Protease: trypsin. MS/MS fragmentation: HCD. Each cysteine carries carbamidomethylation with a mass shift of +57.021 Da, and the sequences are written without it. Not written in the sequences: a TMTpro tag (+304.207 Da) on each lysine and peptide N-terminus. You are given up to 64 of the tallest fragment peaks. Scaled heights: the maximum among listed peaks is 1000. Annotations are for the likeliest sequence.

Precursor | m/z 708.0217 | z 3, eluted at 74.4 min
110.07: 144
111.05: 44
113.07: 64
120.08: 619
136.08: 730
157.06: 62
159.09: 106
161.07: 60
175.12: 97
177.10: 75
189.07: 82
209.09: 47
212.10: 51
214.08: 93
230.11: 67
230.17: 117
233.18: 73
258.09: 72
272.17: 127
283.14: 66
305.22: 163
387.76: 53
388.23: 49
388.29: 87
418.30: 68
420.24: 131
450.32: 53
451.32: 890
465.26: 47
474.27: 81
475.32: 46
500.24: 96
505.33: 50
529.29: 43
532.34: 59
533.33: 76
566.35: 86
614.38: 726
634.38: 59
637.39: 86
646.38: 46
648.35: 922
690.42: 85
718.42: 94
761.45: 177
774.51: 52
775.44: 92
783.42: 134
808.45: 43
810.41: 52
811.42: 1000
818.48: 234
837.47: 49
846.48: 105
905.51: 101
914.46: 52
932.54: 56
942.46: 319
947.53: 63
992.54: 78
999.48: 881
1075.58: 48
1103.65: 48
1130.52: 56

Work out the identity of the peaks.
120.08 imm(F), 136.08 imm(Y), 161.07 internal MG-28, 189.07 internal MG, 305.22 intact tag, 420.24 b1, 451.32 y1, 505.33 a2, 533.33 b2, 614.38 y2, 648.35 b3, 761.45 y3, 783.42 a4, 811.42 b4, 818.48 y4, 905.51 y5, 942.46 b5, 992.54 y6, 999.48 b6, 1130.52 b7

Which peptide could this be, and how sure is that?
  DLDYMGMSSGFYK	99%

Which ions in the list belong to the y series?
y1, y2, y3, y4, y5 and y6.

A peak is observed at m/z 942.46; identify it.
The m/z 942.46 peak is b5, meaning the first 5 residues (DLDYM), charge 1+.

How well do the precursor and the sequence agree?
Theoretical m/z 708.0209; mass error +1.2 ppm.

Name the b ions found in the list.
b1, b2, b3, b4, b5, b6 and b7.